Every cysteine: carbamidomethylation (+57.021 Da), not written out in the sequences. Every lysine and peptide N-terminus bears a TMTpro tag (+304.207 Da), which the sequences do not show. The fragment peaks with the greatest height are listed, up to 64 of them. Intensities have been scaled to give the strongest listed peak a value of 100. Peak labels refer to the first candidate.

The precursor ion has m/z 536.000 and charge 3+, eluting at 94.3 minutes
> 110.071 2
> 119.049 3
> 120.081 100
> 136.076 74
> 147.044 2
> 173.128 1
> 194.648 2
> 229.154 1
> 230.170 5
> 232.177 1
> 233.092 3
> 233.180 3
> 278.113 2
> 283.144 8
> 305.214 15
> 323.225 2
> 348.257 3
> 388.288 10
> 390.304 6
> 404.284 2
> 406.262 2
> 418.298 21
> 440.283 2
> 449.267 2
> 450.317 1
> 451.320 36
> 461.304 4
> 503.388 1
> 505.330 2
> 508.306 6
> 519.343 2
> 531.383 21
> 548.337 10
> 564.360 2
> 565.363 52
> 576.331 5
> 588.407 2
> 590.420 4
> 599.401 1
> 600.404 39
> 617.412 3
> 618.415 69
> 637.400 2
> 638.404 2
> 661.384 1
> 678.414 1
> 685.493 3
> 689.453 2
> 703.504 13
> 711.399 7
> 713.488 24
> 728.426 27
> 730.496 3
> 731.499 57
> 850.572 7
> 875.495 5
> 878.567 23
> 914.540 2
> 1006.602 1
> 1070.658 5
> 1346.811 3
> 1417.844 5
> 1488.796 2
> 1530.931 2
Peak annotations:
y1+ +K	451.32
y2+ +N	565.36
y3+ +Y	728.43
y4+ +F	875.50
b1+ +L	418.30
b2+ +L	531.38
b3+ +S	618.42
b4+ +L	731.50
b5+ +F	878.57
y2-NH3+	548.34
y3-NH3+	711.40
b3-H2O+	600.40
b4-H2O+	713.49
a1+	390.30
a2+	503.39
a3+	590.42
a4+	703.50
a5+	850.57
internal YN	278.11
F immonium	120.08
Y immonium	136.08
tag ion	305.21
Ranked matches: {"LLSLFYNK": 0.90}
Share of listed intensity explained: 84%
Bond coverage: 7 of 7
Precursor neutral mass: 1604.978 Da
Order not shown by the fragments: none

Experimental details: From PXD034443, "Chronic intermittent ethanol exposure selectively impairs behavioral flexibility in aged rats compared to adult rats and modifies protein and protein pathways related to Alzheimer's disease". Sampled organism(s): Rattus norvegicus. Recorded for this sample: material: hippocampus; time: aged (70 weeks old at start); tmt mix: ethanol gavage and water gavage rats; fraction: 12. The protease here was trypsin. MS/MS acquired on Q Exactive HF.